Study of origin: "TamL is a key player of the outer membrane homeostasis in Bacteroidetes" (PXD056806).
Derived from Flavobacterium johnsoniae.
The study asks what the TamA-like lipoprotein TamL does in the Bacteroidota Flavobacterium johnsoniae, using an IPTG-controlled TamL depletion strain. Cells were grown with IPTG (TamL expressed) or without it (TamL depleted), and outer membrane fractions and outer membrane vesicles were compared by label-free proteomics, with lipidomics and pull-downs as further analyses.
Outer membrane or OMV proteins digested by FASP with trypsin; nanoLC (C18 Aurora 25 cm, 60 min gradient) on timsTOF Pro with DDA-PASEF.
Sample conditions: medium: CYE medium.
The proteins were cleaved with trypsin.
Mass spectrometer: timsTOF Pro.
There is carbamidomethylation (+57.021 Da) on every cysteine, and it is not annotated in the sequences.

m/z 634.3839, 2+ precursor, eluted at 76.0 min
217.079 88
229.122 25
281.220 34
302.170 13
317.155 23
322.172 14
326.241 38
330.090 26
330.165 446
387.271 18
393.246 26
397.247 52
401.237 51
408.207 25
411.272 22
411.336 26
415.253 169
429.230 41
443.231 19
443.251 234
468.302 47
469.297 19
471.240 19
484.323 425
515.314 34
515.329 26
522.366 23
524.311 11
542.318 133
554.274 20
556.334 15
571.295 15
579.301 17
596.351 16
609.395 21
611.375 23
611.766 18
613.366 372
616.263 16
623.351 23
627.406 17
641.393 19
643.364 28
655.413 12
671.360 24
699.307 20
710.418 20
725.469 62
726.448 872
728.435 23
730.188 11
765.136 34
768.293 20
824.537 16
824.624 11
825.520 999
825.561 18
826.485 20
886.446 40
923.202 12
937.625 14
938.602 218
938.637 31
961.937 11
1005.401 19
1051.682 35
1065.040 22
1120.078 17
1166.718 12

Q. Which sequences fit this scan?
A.
  TDLIVIQ(deam)PLVR (99%)

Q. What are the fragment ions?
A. b2 217.079, a3 302.170, internal LIV 326.241, b3 330.165, y3 387.271, a4 415.253, b4 443.251, y4 484.323, b5-H2O 524.311, b5 542.318, y5 613.366, y6 726.448, y7 825.520, y8 938.602, y9 1051.682, y10 1166.718